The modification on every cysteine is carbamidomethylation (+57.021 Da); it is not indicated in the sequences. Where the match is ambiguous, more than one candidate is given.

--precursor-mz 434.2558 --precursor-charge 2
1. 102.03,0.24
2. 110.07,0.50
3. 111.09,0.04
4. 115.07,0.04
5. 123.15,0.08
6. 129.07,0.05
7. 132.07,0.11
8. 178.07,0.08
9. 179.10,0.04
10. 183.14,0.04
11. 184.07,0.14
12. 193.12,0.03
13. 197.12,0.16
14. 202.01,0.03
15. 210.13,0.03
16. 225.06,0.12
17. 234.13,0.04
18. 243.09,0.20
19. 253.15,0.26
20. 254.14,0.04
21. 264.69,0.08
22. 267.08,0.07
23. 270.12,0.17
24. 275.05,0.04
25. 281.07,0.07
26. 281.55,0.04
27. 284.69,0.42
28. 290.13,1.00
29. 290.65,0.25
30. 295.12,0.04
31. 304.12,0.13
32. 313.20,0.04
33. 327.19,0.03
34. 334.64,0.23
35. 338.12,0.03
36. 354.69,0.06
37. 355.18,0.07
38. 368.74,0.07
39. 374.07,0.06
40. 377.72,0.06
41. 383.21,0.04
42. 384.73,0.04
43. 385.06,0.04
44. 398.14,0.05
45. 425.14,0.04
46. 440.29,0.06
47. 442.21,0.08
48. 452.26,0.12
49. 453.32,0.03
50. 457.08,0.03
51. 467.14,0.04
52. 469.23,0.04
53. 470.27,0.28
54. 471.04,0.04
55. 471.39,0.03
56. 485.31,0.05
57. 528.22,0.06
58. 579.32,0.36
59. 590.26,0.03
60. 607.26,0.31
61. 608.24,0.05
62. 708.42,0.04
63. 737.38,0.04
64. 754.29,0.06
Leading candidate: IRISHEL
Conf.: 98%
Modifications: none
Molecular formula: C38H66N12O11
Theoretical neutral mass: 866.4974 Da
Explained intensity: 38%
Precursor neutral mass: 866.497 Da
Specificity: one end was not made by the enzyme
What each peak is:
* 110.07 = imm(H)
* 132.07 = y_1
* 243.09 = y_2-18 or y_4^2
* 253.15 = b_2-17
* 270.12 = b_2
* 290.65 = y_5-18^2
* 304.12 = b_5^2
* 355.18 = a_3
* 383.21 = b_3
* 398.14 = y_3
* 452.26 = b_4-18
* 467.14 = y_4-18
* 470.27 = b_4
* 485.31 = y_4
* 590.26 = b_5-17
* 607.26 = b_5
* 608.24 = b_5 iso1
* 737.38 = y_6-17
* 754.29 = y_6

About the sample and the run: Proteolysis: trypsin. Fragment ions were generated by HCD. Low-resolution MS/MS; allow 0.5 m/z on fragment masses.